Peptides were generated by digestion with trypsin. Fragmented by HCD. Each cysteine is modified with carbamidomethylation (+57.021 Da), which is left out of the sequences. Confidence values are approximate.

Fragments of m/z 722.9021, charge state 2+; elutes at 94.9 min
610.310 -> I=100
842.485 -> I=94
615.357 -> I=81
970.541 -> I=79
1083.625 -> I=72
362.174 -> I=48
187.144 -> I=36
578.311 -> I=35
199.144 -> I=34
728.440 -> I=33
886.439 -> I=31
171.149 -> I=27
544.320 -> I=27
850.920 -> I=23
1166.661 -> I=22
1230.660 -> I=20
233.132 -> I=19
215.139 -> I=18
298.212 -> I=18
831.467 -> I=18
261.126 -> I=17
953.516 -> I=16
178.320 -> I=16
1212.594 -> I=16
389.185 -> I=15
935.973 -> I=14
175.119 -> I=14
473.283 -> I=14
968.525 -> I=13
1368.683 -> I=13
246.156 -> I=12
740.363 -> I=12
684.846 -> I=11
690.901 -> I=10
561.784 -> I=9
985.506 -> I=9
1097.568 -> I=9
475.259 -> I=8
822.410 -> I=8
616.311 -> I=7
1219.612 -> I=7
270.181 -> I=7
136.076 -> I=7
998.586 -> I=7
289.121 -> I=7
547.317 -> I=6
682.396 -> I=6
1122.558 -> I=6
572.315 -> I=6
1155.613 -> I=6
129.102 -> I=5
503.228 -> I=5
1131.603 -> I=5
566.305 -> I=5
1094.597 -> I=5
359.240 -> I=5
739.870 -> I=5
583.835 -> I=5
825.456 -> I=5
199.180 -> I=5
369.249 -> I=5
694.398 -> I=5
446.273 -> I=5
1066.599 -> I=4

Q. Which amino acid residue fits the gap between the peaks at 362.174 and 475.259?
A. Between the peaks lies a gap of 113.085, matching leucine or isoleucine (L/I), for which the residue mass is 113.084.

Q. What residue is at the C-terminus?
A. Arginine [R].

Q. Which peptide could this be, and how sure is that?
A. TIM(+15.99)LQNIAANIAR (99%)

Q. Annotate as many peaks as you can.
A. y1 175.119, y2 246.156, y3 359.240, y4 473.283, y5 544.320, y6 615.357, y7 728.440, y8 842.485, y9 970.541, y10 1083.625, y11 1230.660, b2 215.139, b3 362.174, b4 475.259, y8-17 825.456, y9-17 953.516, y10-17 1066.599, y11-64 1166.661, a2 187.144, parent-64^2+ 690.901, internal-IM(+15.99)-28 233.132, internal-IM(+15.99) 261.126, internal-M(+15.99)LQ 389.185, internal-M(+15.99)LQN 503.228
Looks chimeric with: VVVVAGFQGVDEHGNITTLGR (3+), giving b2 199.144, b3 298.212, y4 446.273, y5 547.317, y8 831.467, y9 968.525, y10 1097.568, y11 1212.594, y13 1368.683